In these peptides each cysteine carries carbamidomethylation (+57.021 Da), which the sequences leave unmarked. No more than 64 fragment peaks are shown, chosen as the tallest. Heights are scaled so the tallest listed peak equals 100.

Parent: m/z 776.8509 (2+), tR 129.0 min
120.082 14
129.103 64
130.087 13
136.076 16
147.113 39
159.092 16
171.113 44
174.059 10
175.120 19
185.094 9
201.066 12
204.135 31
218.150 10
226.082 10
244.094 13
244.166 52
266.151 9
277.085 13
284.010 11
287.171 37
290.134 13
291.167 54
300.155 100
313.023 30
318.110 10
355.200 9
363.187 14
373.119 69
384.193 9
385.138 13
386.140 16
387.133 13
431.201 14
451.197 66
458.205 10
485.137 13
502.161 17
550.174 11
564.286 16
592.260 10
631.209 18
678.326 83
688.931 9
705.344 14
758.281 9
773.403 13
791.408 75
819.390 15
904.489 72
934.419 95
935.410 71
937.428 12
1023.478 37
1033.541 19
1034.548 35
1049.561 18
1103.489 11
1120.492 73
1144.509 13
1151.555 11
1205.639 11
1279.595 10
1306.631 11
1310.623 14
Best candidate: ENM(ox)EELLNLCSGK (secure)
Formula: C62H105N17O25S2; Monoisotopic mass: 1551.6909 Da; Protein's organism: Homo sapiens; Residues the ladder does not order: E1-N2, M3-E4
Ion assignments:
y1-18 129.103
y1-17 130.087
y1 147.113
y2 204.135
b2-18 226.082
b2 244.094
y3 291.167
b3-18 373.119
y4 451.197
b4-18 502.161
y5 564.286
b5-18 631.209
y6 678.326
y7-18 773.403
y7 791.408
y8 904.489
y9 1033.541

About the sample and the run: Taxon: Homo sapiens. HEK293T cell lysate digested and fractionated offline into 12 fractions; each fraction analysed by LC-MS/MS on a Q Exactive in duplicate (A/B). The sample: strain: HEK293T; material: cells; method: Q Exactive, data-dependent MS/MS. The sample was digested using trypsin. MS2 fragmentation method: HCD.